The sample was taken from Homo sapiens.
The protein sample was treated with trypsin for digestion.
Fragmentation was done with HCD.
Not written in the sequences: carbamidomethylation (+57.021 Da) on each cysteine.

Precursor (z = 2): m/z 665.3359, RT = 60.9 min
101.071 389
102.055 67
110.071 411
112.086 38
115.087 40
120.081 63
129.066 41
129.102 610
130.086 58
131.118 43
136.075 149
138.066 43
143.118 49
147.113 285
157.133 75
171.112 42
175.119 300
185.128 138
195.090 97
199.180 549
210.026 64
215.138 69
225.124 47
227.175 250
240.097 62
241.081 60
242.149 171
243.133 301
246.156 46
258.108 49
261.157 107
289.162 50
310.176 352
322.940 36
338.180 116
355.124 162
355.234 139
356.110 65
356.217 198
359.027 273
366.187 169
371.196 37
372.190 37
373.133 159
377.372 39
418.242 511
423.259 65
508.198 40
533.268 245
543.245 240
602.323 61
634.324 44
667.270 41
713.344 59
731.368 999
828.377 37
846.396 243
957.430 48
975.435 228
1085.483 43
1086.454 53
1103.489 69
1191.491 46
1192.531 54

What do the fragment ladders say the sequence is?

Precursor record: m/z 665.3359 | charge 2+ | neutral mass 1328.657 Da.

y-ion ladder, read starting at the C-terminus, from H2O plus a proton (19.018):
y1 175.119: +156.101 = R
y2 246.156: +71.037 = A
y4 418.242: +172.086 = tentatively A + T, order unknown
y5 533.268: +115.026 = perhaps D
y6 634.324: +101.056 = T
y7 731.368: +97.044 = P
y8 846.396: +115.028 = D
y9 975.435: +129.039 = E
y10 1103.489: +128.054 = Q
What is left from the last y ion to MH+: 226.18 = perhaps L/I + L/I

The b ladder begins at 1.007 (a proton) and is read from the N-terminus:
b2 227.175: +226.168 = perhaps L/I + L/I
b3 355.234: +128.059 = Q

From these steps alone: [226.168]QEDPT[115.026][172.086]AR.

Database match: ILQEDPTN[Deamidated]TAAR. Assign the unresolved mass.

226.168: IL, 226.168 by calculation
115.026: N[Deamidated], 115.027 by calculation
172.086: TA, 172.085 by calculation
The peptide's calculated mass is 1328.657 Da.

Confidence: 0.99
Fragment matches:
101.071,Q immonium
102.055,E immonium
112.086,R-17 immonium
175.119,y(1)
199.180,a(2)
227.175,b(2)
240.097,internal QE-18
242.149,internal LQ
246.156,y(2)
258.108,internal QE
355.124,internal QED-18
355.234,b(3)
366.187,y(7)(2+)
373.133,internal QED
418.242,y(4)
533.268,y(5)
543.245,y(10)-18(2+)
634.324,y(6)
731.368,y(7)
828.377,y(8)-18
846.396,y(8)
957.430,y(9)-18
975.435,y(9)
1085.483,y(10)-18
1103.489,y(10)